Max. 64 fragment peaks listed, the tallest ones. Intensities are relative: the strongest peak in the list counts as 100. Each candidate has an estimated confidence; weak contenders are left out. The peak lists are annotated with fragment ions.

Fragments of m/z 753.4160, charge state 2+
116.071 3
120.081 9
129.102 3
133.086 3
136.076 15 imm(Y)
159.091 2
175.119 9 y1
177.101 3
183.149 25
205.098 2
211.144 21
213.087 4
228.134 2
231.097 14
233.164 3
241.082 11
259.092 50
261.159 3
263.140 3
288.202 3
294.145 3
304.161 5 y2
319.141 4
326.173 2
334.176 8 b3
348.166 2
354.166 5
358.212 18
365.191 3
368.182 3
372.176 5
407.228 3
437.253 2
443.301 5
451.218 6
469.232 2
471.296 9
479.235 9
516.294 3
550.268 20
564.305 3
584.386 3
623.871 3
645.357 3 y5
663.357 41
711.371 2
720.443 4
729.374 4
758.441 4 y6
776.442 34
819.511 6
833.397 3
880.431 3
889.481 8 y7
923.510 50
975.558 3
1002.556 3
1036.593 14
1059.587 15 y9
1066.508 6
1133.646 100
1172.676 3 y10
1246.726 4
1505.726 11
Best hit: IGYLGLMLLLDER (prob. 90%)
Modifications: none | Monoisotopic mass: 1504.8323 Da | Precursor mass error: -9.9 ppm | Explained intensity: 11% | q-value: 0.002

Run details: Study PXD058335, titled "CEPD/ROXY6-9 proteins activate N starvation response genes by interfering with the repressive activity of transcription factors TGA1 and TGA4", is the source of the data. The sample analysed here came from Arabidopsis thaliana. The protease used was trypsin. The instrument used was Q Exactive HF. Charge deconvolution was applied to those fragments whose charge was readable.